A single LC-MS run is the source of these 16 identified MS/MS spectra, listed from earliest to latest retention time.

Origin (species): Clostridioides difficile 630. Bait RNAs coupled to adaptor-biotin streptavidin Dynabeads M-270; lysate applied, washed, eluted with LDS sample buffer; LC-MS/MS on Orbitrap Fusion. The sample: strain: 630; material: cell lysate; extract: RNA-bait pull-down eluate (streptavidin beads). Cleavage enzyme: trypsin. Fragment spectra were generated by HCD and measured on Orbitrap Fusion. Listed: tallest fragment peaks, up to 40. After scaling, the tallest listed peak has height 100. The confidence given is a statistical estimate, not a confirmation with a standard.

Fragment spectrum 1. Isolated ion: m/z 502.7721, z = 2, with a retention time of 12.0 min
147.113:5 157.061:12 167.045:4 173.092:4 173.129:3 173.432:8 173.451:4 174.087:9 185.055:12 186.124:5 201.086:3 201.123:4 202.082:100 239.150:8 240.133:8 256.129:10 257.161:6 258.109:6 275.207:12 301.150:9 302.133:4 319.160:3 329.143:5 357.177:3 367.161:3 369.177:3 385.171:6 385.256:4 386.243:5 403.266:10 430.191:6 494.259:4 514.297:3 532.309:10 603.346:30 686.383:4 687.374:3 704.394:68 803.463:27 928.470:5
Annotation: 147.11 y1 +K | 275.21 y2 +K | 403.27 y3 +Q | 532.31 y4 +E | 603.35 y5 +A | 704.39 y6 +T | 803.46 y7 +V | 202.08 b2 +SN | 301.15 b3 +V | 385.26 y3-H2O | 386.24 y3-NH3 | 514.30 y4-H2O | 686.38 y6-H2O | 687.37 y6-NH3 | 185.06 b2-NH3 | 385.17 b4-NH3 | 174.09 a2 | 494.26 p-NH3++ | 173.09 int TA | 173.13 int VT-CO | 201.09 int AE | 201.12 int VT | 257.16 int QK | 258.11 int EQ | 302.13 int TAE | 329.14 int AEQ | 430.19 int TAEQ
Best hit: SNVTAEQKK [0.99]
Modified residues: none | Elemental formula: C41H73N13O16 | Precursor error: -0.2 ppm | Explained intensity: 83% | Cleavages seen: 7 of 8 | Source protein: Nitrite and sulfite reductase subunit (CD630_17960, Q187A4) | Protein's organism: Clostridioides difficile | Residues the ladder does not order: S1-N2

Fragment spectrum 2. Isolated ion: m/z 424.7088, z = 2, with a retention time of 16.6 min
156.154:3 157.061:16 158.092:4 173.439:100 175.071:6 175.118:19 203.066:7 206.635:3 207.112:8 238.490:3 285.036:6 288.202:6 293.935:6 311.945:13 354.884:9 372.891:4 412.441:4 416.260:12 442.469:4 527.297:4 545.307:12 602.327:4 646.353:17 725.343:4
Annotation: 175.12 y1 +R | 288.20 y2 +L | 416.26 y3 +Q | 545.31 y4 +E | 646.35 y5 +T | 203.07 b2 +SD | 158.09 y1-NH3 | 527.30 y4-H2O | 175.07 a2
Best hit: SDTEQLR [0.99]
Modified residues: none | Elemental formula: C33H57N11O15 | Precursor error: -0.6 ppm | Explained intensity: 32% | Cleavages seen: 5 of 6 | Source protein: 2-hydroxyacyl-CoA dehydratase (CD630_17490, Q186V7) | Protein's organism: Clostridioides difficile | Residues the ladder does not order: S1-D2

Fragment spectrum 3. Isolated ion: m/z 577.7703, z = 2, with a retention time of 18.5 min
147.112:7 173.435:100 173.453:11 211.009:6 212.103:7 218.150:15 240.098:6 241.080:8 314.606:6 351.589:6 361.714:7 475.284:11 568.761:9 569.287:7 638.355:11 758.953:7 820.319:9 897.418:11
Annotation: 147.11 y1 +K | 218.15 y2 +A | 475.28 y5 +TGV | 638.36 y6 +Y | 897.42 y9 +DGS | 240.10 b2-H2O | 241.08 b2-NH3 | 820.32 b8-H2O | 568.76 p-H2O++
Best hit: QEDGSYTGVAK [0.99]
Modified residues: none | Elemental formula: C48H75N13O20 | Precursor error: +0.8 ppm | Explained intensity: 35% | Cleavages seen: 5 of 10 | Source protein: DNA-(apurinic or apyrimidinic site) lyase (CD630_01910, Q18CT2) | Protein's organism: Clostridioides difficile | Residues the ladder does not order: Q1-E2, D3-S5, T7-V9

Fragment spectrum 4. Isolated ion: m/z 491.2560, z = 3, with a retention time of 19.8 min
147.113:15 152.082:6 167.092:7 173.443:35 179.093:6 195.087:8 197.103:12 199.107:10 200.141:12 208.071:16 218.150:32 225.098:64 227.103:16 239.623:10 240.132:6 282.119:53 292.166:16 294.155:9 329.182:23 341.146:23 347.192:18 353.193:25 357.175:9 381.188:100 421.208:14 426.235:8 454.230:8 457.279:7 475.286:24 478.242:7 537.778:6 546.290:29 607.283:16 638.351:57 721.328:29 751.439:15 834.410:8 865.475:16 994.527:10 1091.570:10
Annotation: 147.11 y1 +K | 218.15 y2 +A | 347.19 y3 +E | 475.29 y4 +K | 638.35 y5 +Y | 751.44 y6 +I | 865.48 y7 +N | 994.53 y8 +E | 1091.57 y9 +P | 546.29 y9++ | 225.10 b2 +SH | 282.12 b3 +G | 381.19 b4 +V | 478.24 b5 +P | 239.62 b5++ | 607.28 b6 +E | 721.33 b7 +N | 834.41 b8 +I | 200.14 y2-H2O | 329.18 y3-H2O | 457.28 y4-H2O | 537.78 y9-NH3++ | 197.10 a2 | 353.19 a4 | 167.09 int HG-CO | 195.09 int HG | 199.11 int PE-CO | 227.10 int PE | 292.17 int YK | 294.16 int HGV | 341.15 int PEN | 357.18 int ENI | 421.21 int YKE | 454.23 int PENI
Best hit: SHGVPENIYKEAK [0.99]
Modified residues: none | Elemental formula: C65H102N18O21 | Precursor error: -0.4 ppm | Explained intensity: 90% | Cleavages seen: 11 of 12 | Source protein: 4-hydroxy-3-methylbut-2-enyl diphosphate reductase (ispH, Q187C6) | Protein's organism: Clostridioides difficile | Residues the ladder does not order: S1-H2

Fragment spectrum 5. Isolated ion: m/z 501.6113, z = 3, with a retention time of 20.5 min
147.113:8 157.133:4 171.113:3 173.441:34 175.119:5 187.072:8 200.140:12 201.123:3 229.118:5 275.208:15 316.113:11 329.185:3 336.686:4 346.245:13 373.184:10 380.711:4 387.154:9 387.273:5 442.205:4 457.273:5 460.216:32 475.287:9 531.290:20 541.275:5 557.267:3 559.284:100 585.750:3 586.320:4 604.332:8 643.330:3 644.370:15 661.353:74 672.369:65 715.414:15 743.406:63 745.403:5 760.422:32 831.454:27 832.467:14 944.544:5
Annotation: 147.11 y1 +K | 275.21 y2 +K | 346.25 y3 +A | 475.29 y4 +E | 604.33 y5 +E | 661.35 y6 +G | 760.42 y7 +V | 380.71 y7++ | 831.45 y8 +A | 944.54 y9 +L | 373.18 b3 +RTD | 460.22 b4 +S | 559.28 b5 +V | 672.37 b6 +L | 336.69 b6++ | 743.41 b7 +A | 457.27 y4-H2O | 586.32 y5-H2O | 442.21 b4-H2O | 541.28 b5-H2O | 531.29 a5 | 644.37 a6 | 715.41 a7 | 171.11 int AV | 187.07 int GE | 200.14 int AK | 316.11 int GEE | 329.19 int EAK | 387.15 int GEEA
Best hit: RTDSVLAVGEEAKK [0.99]
Modified residues: none | Elemental formula: C63H111N19O23 | Precursor error: +1.4 ppm | Explained intensity: 87% | Cleavages seen: 11 of 13 | Source protein: Cell shape-determining protein MreB (mreB1, Q18CM0) | Protein's organism: Clostridioides difficile | Residues the ladder does not order: R1-D3

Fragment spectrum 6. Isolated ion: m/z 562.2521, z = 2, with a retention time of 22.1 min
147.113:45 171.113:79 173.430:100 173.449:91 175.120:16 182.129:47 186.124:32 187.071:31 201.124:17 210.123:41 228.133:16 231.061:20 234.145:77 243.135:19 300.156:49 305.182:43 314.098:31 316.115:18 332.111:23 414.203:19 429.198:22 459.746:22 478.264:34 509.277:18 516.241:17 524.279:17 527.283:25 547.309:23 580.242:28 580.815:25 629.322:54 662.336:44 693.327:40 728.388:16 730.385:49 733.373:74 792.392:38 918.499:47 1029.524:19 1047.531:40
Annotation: 175.12 y1 +R | 580.24 y4 +EM[+15.9949]E | 693.33 y5 +L | 792.39 y6 +V | 231.06 b2 +DD | 332.11 b3 +T | 516.24 y4-CH4SO | 314.10 b3-H2O
Best hit: DDTVLEM[+15.9949]ER [0.90]
Modified residues: oxidation on M7 | Elemental formula: C44H74N12O20S | Precursor error: +3.0 ppm | Explained intensity: 15% | Cleavages seen: 5 of 8 | Source protein: Transcriptional regulator, LacI family (ccpA, Q18AR8) | Protein's organism: Clostridioides difficile | Residues the ladder does not order: E6-E8

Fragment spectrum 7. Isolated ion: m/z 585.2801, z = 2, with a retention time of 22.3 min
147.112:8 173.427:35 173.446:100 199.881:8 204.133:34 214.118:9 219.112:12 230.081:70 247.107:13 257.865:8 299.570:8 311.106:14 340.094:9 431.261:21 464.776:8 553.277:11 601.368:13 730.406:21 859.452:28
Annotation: 147.11 y1 +K | 204.13 y2 +G | 431.26 y4 +NI | 601.37 y6 +AV | 730.41 y7 +E | 859.45 y8 +E | 311.11 b2 +YM[+15.9949] | 247.11 b2-CH4SO | 553.28 p-CH4SO++
Best hit: YM[+15.9949]EEAVNIGK [0.99]
Modified residues: oxidation on M2 | Elemental formula: C50H80N12O18S | Precursor error: +1.9 ppm | Explained intensity: 38% | Cleavages seen: 6 of 9 | Source protein: DUF6398 domain-containing protein (CD630_22580, Q185D3) | Protein's organism: Clostridioides difficile | Residues the ladder does not order: Y1-M2, A5-V6, N7-I8

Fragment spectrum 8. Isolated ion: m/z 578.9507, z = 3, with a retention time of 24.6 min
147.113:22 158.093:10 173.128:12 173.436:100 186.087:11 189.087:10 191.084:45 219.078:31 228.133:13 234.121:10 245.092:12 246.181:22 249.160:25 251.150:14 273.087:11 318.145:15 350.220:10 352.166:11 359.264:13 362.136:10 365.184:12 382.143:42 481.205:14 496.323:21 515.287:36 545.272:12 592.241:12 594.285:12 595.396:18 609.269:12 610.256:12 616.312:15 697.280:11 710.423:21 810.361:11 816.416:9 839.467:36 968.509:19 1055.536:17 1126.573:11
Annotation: 147.11 y1 +K | 246.18 y2 +V | 359.26 y3 +I | 496.32 y4 +H | 595.40 y5 +V | 710.42 y6 +D | 839.47 y7 +E | 968.51 y8 +E | 1055.54 y9 +S | 1126.57 y10 +A | 219.08 b2 +M[+15.9949]A | 382.14 b3 +Y | 609.27 b5 +IN | 318.15 b3-CH4SO | 545.27 b5-CH4SO | 592.24 b5-NH3 | 616.31 b6-CH4SO | 191.08 a2 | 158.09 int NA-CO | 186.09 int NA | 228.13 int IN | 251.15 int HI | 350.22 int VHI | 481.21 int EDVH
Best hit: M[+15.9949]AYINASEEDVHIVK [0.99]
Modified residues: oxidation on M1 | Elemental formula: C75H119N19O26S | Precursor error: +0.5 ppm | Explained intensity: 60% | Cleavages seen: 12 of 14 | Source protein: Probable nitronate monooxygenase (CD630_21200, Q185Q7) | Protein's organism: Clostridioides difficile | Residues the ladder does not order: M1-A2, I4-N5

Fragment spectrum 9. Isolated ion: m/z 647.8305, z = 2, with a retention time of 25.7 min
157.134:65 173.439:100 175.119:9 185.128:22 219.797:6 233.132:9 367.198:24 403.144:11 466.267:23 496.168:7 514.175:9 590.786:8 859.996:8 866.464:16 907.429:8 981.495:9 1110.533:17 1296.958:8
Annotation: 367.20 y3 +GYK | 466.27 y4 +V | 866.46 y8 | 981.50 y9 +D | 1110.53 y10 +E | 185.13 b2 +AI | 157.13 a2 | 403.14 int DSEA
Best hit: AIEDSEAIVGYK [0.90]
Modified residues: none | Elemental formula: C57H91N13O21 | Precursor error: +0.9 ppm | Explained intensity: 52% | Cleavages seen: 5 of 11 | Source protein: Cobalt-precorrin-3B C(17)-methyltransferase (Cobalt-precorrin-3 methyltransferase) (Cobalt-precorrin-3 methylase) (cbiH, Q180S0) | Protein's organism: Clostridioides difficile | Residues the ladder does not order: A1-I2, S5-I8, G10-K12

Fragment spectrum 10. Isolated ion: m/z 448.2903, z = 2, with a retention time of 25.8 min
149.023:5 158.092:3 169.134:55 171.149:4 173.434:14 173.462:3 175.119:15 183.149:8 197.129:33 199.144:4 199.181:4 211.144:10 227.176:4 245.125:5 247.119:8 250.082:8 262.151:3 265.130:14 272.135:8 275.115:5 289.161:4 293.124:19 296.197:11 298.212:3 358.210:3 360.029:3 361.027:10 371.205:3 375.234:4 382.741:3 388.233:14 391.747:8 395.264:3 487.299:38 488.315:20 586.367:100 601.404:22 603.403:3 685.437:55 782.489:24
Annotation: 175.12 y1 +R | 289.16 y2 +N | 388.23 y3 +V | 487.30 y4 +V | 586.37 y5 +V | 685.44 y6 +V | 782.49 y7 +P | 391.75 y7++ | 211.14 b2 +IP | 158.09 y1-NH3 | 272.14 y2-NH3 | 371.21 y3-NH3 | 183.15 a2 | 169.13 int PV-CO | 171.15 int VV-CO | 197.13 int PV | 199.14 int VV | 296.20 int PVV | 298.21 int VVV | 395.26 int PVVV
Best hit: IPVVVVNR [0.99]
Modified residues: none | Elemental formula: C41H74N12O10 | Precursor error: +1.1 ppm | Explained intensity: 72% | Cleavages seen: 7 of 7 | Source protein: Transcriptional regulator, LacI family (CD630_07960, Q189Z4) | Protein's organism: Clostridioides difficile | Residues the ladder does not order: none

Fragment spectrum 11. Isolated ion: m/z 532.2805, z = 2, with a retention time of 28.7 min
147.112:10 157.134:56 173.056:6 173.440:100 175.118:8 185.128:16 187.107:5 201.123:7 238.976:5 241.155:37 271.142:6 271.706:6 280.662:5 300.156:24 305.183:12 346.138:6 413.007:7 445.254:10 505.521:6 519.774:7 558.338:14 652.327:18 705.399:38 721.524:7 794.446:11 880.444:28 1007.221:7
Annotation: 175.12 y1 +R | 445.25 y4 +NVG | 558.34 y5 +I | 173.06 b2 +DG
Best hit: DGSVFINVGR [0.99]
Modified residues: none | Elemental formula: C46H74N14O15 | Precursor error: +0.6 ppm | Explained intensity: 8% | Cleavages seen: 4 of 9 | Source protein: D-isomer specific 2-hydroxyacid dehydrogenase (CD630_33100, Q180F5) | Protein's organism: Clostridioides difficile | Residues the ladder does not order: D1-G2, S3-F5, N7-G9

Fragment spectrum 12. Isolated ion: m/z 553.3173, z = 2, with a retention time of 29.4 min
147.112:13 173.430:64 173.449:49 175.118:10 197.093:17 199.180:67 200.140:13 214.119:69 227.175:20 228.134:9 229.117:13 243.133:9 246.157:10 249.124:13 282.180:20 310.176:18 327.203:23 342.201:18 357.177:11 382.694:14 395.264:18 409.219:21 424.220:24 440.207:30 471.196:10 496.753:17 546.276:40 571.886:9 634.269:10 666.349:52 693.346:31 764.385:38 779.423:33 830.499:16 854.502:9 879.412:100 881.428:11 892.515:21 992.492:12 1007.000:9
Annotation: 147.11 y1 +K | 310.18 y2 +Y | 424.22 y3 +N | 666.35 y5 +IE | 779.42 y6 +L | 892.52 y7 +L | 214.12 b2 +VN | 327.20 b3 +L | 197.09 b2-NH3 | 357.18 int IEN
Best hit: VNLLIENYK [0.99]
Modified residues: none | Elemental formula: C51H84N12O15 | Precursor error: +1.9 ppm | Explained intensity: 28% | Cleavages seen: 6 of 8 | Source protein: DUF4003 domain-containing protein (CD630_20620, Q188C9) | Protein's organism: Clostridioides difficile | Residues the ladder does not order: V1-N2, I5-E6

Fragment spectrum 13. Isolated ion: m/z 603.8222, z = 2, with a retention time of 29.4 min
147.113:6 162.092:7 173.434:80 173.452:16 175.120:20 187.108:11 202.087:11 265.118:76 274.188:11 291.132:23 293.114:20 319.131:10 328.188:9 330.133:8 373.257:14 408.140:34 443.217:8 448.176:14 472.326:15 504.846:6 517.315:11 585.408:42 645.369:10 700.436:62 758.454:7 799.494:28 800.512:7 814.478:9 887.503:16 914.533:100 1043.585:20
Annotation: 175.12 y1 +R | 274.19 y2 +V | 373.26 y3 +V | 472.33 y4 +V | 585.41 y5 +L | 700.44 y6 +D | 914.53 y8 +DV | 1043.59 y9 +E | 293.11 b2 +YE | 408.14 b3 +D | 265.12 a2 | 328.19 int VDL | 330.13 int DVD | 443.22 int DVDL
Best hit: YEDVDLVVVR [0.99]
Modified residues: none | Elemental formula: C54H87N13O18 | Precursor error: +0.5 ppm | Explained intensity: 62% | Cleavages seen: 9 of 9 | Source protein: Isocitrate dehydrogenase NAD-dependent (icd, Q18A33) | Protein's organism: Clostridioides difficile | Residues the ladder does not order: none

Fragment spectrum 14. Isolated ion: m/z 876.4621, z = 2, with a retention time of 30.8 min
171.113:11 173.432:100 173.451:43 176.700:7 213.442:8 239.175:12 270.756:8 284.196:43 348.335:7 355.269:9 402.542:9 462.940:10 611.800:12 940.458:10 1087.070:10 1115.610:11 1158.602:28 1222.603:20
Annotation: 940.46 y9 | 1222.60 y12 +PGQ | 611.80 y12++ | 171.11 b2 +VA | 284.20 b3 +L
Best hit: VALVFPGQGAQYVGM[+15.9949]AK [0.90]
Modified residues: oxidation on M15 | Elemental formula: C80H126N20O22S | Precursor error: +1.2 ppm | Explained intensity: 27% | Cleavages seen: 4 of 16 | Source protein: Malonyl CoA-acyl carrier protein transacylase (fabD, Q18B46) | Protein's organism: Clostridioides difficile | Residues the ladder does not order: V1-A2, V4-F5, P6-Q8, G9-K17

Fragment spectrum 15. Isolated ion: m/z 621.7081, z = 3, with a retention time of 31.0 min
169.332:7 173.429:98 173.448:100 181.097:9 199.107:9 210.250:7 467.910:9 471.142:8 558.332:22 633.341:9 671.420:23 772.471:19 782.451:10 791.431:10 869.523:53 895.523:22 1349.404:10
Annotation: 558.33 y5 | 671.42 y6 +I | 772.47 y7 +T | 869.52 y8 +P | 895.52 b9
Best hit: EAGTKVIPVVPTIALAQR [0.90]
Modified residues: none | Elemental formula: C84H147N23O24 | Precursor error: +1.9 ppm | Explained intensity: 33% | Cleavages seen: 5 of 17 | Source protein: Probable nitronate monooxygenase (fabK, Q18B39) | Protein's organism: Clostridioides difficile | Residues the ladder does not order: E1-V9, A14-R18

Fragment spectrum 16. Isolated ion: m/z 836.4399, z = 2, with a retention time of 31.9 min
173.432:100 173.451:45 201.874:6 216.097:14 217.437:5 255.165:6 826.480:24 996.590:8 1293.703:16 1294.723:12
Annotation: 826.48 y8 | 996.59 y10 +GI | 1293.70 y13 +PAE | 216.10 b2 +SQ
Best hit: SQYPAEGIPEIALAGR [0.90]
Modified residues: none | Elemental formula: C74H118N20O24 | Precursor error: +1.5 ppm | Explained intensity: 26% | Cleavages seen: 4 of 15 | Source protein: Probable GTP-binding protein EngB (engB, Q180E5) | Protein's organism: Clostridioides difficile | Residues the ladder does not order: S1-Q2, P4-E6, G7-I8, P9-R16